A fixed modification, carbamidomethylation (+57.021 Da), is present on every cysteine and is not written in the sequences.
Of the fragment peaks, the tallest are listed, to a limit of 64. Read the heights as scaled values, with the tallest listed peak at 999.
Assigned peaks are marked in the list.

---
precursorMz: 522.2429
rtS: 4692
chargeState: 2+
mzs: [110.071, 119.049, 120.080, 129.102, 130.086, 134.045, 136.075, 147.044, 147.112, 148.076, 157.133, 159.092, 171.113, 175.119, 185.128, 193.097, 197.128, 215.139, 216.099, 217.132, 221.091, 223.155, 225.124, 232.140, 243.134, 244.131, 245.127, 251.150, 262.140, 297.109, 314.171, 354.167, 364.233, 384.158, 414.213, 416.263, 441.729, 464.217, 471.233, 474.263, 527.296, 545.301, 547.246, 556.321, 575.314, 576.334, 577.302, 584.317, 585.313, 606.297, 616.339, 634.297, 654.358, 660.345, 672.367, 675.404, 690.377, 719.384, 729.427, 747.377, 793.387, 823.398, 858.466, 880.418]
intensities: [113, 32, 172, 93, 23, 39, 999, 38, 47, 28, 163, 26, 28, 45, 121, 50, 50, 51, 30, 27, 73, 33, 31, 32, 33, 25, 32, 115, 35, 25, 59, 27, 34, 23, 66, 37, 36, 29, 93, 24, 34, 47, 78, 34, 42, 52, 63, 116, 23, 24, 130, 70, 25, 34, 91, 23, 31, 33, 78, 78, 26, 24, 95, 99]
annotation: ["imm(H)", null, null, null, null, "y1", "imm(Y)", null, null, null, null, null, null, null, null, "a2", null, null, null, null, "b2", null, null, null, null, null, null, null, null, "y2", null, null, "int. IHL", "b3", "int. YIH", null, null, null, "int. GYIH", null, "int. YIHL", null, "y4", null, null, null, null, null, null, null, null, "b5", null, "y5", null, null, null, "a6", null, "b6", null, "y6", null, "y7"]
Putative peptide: YGYIHLYD [almost certain]
Matched intensity: 45% | Bond coverage: 7 of 7 | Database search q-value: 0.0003 | Observed mass: 1042.471 Da

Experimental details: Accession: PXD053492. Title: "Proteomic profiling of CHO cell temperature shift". In terms of species, the sample is from Cricetulus griseus. The sample: strain: CHO-K1 (monoclonal antibody producing); material: cells; medium: SFM-II; treatment: 37 °C (no shift). Proteins were subjected to digestion with trypsin. Fragment spectra were generated by HCD and measured on Orbitrap Eclipse.